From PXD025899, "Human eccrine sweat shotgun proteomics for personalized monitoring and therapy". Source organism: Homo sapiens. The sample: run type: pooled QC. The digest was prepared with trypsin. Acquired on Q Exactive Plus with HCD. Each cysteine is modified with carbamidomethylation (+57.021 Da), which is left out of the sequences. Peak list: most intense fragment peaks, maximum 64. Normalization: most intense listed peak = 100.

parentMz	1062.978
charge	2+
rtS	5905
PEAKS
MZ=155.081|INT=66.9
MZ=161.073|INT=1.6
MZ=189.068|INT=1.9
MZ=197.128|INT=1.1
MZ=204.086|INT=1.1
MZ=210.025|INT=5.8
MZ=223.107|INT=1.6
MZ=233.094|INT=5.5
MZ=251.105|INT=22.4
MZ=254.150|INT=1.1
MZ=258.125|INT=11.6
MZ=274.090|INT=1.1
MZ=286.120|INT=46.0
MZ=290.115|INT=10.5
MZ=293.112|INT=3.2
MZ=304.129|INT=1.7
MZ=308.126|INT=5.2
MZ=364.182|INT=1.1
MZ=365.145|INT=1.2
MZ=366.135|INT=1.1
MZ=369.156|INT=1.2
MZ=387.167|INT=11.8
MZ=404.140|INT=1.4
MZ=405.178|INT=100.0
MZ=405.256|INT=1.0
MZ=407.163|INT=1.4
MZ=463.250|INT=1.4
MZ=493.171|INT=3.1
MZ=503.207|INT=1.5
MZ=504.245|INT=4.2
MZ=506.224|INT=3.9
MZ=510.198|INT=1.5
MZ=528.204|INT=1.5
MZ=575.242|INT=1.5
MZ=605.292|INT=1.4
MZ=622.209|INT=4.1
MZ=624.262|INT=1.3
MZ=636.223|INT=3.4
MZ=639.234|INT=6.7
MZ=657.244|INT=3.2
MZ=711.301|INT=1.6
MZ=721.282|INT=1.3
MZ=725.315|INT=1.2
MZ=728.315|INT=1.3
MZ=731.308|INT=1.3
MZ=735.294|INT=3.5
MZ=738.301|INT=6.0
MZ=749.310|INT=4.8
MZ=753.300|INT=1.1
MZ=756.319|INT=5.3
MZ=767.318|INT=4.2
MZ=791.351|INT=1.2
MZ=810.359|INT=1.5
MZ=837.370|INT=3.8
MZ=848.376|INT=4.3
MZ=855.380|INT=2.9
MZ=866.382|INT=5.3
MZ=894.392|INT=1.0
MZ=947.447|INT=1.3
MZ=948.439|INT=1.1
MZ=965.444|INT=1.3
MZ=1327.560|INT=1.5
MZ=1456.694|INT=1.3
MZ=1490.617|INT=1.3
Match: SYGGYEVVGGSSDSYLVPGMT 90%
Modified residues: none
Chemical formula: C93H137N21O34S
Calculated mass: 2123.9358 Da
Matched intensity: 79%
Bond coverage: 9 of 20
Termini: one end was not made by the enzyme
Order not fixed by the main ion series: S1-Y2, G9-L16, P18-T21
Fragment assignments:
int. PG	155.081
int. GM-CO	161.073
int. GM	189.068
int. VP	197.128
a2	223.107
b2-H2O	233.094
b2	251.105
int. VPG	254.150
int. PGM	286.120
b3-H2O	290.115
int. YE	293.112
b3	308.126
int. SYL	364.182
b4	365.145
y4-H2O	387.167
y4	405.178
int. SYLV	463.250
y5	504.245
b5-H2O	510.198
b5	528.204
b6-H2O	639.234
b6	657.244
b7-H2O	738.301
b7	756.319
b8-H2O	837.370
b8	855.380
b9-H2O	894.392
b14-H2O	1327.560
b15-H2O	1490.617